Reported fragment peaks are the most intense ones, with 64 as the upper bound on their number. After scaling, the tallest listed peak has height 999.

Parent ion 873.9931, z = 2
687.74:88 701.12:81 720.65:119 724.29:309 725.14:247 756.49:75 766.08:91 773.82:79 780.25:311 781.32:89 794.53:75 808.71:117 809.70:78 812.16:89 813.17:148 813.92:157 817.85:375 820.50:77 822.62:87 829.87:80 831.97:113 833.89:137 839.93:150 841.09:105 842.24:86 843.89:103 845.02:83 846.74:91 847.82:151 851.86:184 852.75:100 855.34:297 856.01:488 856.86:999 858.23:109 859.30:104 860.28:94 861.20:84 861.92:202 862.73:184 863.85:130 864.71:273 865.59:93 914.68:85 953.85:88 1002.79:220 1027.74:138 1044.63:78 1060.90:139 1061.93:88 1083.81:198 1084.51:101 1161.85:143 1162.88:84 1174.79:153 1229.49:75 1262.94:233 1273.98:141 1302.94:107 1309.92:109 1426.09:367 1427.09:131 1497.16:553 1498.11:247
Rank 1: LHAYTTNLLFVLVDK
Chance of being right: 99%
Modified residues: none
Elemental formula: C83H131N19O22
Mass error: +0.0 ppm
Backbone bonds with an ion: 10 of 14
Interpreted peaks:
  687.74 b6
  720.65 y6
  773.82 a7
  817.85 y14^2+
  833.89 y7
  914.68 b8
  1027.74 b9
  1060.90 y9
  1061.93 y9 M+1
  1161.85 y10
  1162.88 y10 M+1
  1174.79 b10
  1262.94 y11
  1273.98 b11
  1426.09 y12
  1427.09 y12 M+1
  1497.16 y13
  1498.11 y13 M+1

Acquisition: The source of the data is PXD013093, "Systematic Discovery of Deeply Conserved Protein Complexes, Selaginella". Organism: Selaginella moellendorffii. Sample details: run type: fraction series; material: green tissue; extract: native protein extract, size exclusion chromatography; fraction: SEC fraction 05. Protease used: trypsin. Measurements were performed with Orbitrap Fusion Lumos as the instrument. Expect fragment mass errors of up to 0.5 m/z.